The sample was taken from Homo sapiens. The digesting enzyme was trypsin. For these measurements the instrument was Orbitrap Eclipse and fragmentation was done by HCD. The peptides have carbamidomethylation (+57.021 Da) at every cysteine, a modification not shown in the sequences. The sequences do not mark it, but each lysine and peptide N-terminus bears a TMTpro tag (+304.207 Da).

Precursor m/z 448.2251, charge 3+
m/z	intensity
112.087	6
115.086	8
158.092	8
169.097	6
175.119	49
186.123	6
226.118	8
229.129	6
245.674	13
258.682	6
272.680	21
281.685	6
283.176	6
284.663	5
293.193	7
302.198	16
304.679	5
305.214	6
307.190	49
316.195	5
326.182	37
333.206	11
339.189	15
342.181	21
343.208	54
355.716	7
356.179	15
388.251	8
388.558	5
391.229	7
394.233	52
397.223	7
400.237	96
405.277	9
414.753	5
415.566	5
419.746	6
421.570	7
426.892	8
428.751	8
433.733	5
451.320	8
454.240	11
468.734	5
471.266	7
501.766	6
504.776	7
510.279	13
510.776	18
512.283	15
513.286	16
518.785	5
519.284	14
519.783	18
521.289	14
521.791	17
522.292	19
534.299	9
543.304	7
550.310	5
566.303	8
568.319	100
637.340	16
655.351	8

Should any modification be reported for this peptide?
Yes. Modification(s): oxidation on M1 and phosphorylation on S3.

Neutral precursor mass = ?
Mass (neutral) 1341.653 Da, computed as (m/z − 1.00728) × 3.

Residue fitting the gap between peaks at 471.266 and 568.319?
Measured gap 97.053 versus residue mass 97.053: a match to proline (P).

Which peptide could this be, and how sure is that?
M[Oxidation]RS[Phospho]PQPAR
Chance of being right: 99%

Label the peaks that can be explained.
y5 = 568.319, y3 = 343.208, y1 = 175.119, y3-NH3 = 326.182, y6-H3PO4 = 637.340, b3-H3PO4++ = 339.189, y4-NH3 = 454.240, precursor-CH4SO+++ = 426.892, y1-NH3 = 158.092, y4 = 471.266, y7-H3PO4++ = 397.223, intact tag = 305.214, y2-NH3 = 229.129, imm(R-NH3) = 112.087, b2++ = 304.679, precursor-H3PO4+++ = 415.566, y5++ = 284.663

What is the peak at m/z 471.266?
At m/z 471.266: y4, corresponding to the last 4 residues (QPAR), charge 1+.

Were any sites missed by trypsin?
Cleavage did not occur after R2; the total is 1.